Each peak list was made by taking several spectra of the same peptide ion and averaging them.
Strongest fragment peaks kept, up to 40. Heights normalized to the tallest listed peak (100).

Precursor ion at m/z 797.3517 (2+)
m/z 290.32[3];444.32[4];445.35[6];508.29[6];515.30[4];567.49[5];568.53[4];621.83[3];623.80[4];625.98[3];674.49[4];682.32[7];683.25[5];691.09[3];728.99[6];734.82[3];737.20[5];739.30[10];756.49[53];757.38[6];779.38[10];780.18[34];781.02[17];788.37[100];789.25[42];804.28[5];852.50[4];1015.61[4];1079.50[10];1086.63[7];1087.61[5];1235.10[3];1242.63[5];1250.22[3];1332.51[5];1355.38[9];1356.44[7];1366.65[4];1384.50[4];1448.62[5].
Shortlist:
1) HTLYNNNNDM(ox)VDK	99%
Modifications: oxidation on M10
Molecular formula: C65H100N20O25S
Calculated monoisotopic mass: 1592.6889 Da
Stretches of unproven order: N8-D9, M10-V11, D12-K13
What each peak is:
m/z 290.32[3] ?;444.32[4] ?;445.35[6] ?;508.29[6] y4+;515.30[4] b4+;567.49[5] ?;568.53[4] ?;621.83[3] y10++;623.80[4] ?;625.98[3] ?;674.49[4] ?;682.32[7] ?;683.25[5] ?;691.09[3] ?;728.99[6] y12++;734.82[3] ?;737.20[5] y6+;739.30[10] ?;756.49[53] ?;757.38[6] ?;779.38[10] ?;780.18[34] ?;781.02[17] ?;788.37[100] precursor-H2O++;789.25[42] ?;804.28[5] ?;852.50[4] ?;1015.61[4] ?;1079.50[10] y9+;1086.63[7] b9+;1087.61[5] b9+ isotope;1235.10[3] ?;1242.63[5] y10+;1250.22[3] ?;1332.51[5] b11+;1355.38[9] y11+;1356.44[7] y11+ isotope;1366.65[4] ?;1384.50[4] ?;1448.62[5] ?.

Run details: This one is from Plasmodium falciparum. For these spectra the fragmentation method was CID. Expect fragment mass errors of up to 0.5 m/z.